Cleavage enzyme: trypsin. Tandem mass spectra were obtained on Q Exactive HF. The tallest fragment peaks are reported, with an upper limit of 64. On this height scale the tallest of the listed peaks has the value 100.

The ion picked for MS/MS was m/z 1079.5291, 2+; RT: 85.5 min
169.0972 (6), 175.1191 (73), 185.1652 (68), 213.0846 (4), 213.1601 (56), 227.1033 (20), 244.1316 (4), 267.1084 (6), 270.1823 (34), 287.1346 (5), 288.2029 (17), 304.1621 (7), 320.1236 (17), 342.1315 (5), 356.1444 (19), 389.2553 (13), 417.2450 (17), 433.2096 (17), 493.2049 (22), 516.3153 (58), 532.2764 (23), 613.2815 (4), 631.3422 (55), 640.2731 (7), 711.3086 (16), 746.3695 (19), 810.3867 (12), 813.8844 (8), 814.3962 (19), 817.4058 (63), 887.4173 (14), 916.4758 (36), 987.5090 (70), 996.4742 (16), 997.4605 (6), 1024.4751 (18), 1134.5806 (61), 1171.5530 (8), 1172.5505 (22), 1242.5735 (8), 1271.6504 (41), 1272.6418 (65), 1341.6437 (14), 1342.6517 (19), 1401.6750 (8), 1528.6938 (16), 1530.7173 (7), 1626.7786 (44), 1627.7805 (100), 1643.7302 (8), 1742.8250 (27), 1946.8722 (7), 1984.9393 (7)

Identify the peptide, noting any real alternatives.
#1 VLGFDPEEHFAVADDVIER	confident, 99%

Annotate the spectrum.
y1 at 175.1191, a2 at 185.1652, b2 at 213.1601, PE internal at 227.1033, EH internal at 267.1084, b3 at 270.1823, y2-NH3 at 287.1346, y2 at 304.1621, GFD internal at 320.1236, DPE internal at 342.1315, PEE internal at 356.1444, LGFD internal at 433.2096, PEEH internal at 493.2049, y4 at 516.3153, b5 at 532.2764, y5 at 631.3422, PEEHF internal at 640.2731, PEEHFA internal at 711.3086, y6 at 746.3695, y7 at 817.4058, b8 at 887.4173, y8 at 916.4758, y9 at 987.5090, a9 at 996.4742, b9 at 1024.4751, y10 at 1134.5806, b10 at 1171.5530, b11 at 1242.5735, y11 at 1271.6504, b12 at 1341.6437, b12 M+1 at 1342.6517, y14 at 1626.7786

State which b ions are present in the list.
b2, b3, b5, b8, b9, b10, b11 and b12.